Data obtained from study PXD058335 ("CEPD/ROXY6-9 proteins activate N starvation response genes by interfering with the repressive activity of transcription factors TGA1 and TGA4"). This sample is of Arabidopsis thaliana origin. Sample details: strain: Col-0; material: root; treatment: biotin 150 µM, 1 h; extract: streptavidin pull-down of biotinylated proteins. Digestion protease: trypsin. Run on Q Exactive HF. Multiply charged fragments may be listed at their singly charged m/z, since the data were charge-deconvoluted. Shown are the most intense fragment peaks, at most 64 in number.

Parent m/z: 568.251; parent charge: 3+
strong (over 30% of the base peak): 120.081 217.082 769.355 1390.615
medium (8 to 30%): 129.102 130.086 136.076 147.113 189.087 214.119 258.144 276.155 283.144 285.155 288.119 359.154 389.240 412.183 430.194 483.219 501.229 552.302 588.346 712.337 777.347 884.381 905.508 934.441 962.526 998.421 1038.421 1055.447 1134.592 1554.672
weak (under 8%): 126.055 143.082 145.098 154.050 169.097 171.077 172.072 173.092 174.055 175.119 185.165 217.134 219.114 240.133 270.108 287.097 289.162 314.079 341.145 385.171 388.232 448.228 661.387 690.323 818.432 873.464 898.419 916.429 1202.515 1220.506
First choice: SEAAAAFGNDGC[Carbamidomethyl]YLEK
Est. probability: 0.99
Calculated mass: 1701.7305 Da
Share of listed intensity explained: 64%
Measured neutral mass: 1701.731 Da
Order not fixed by the main ion series: S1-E2
Interpreted peaks: 120.081 [F immonium] | 129.102 [y1-H2O] | 130.086 [y1-NH3] | 136.076 [Y immonium] | 143.082 [int(AA)] | 147.113 [y1] | 172.072 [int(GN)] | 189.087 [a2] | 214.119 [int(AAA)] | 217.082 [b2] | 219.114 [int(AF)] | 258.144 [y2-H2O] | 270.108 [b3-H2O] | 276.155 [y2] | 285.155 [int(AAAA)] | 287.097 [int(GND)] | 288.119 [b3] | 341.145 [b4-H2O] | 359.154 [b4] | 389.240 [y3] | 412.183 [b5-H2O] | 430.194 [b5] | 483.219 [b6-H2O] | 501.229 [b6] | 552.302 [y4] | 712.337 [y5] | 769.355 [y6] | 884.381 [y7] | 998.421 [y8] | 1038.421 [y9-NH3] | 1055.447 [y9] | 1202.515 [y10]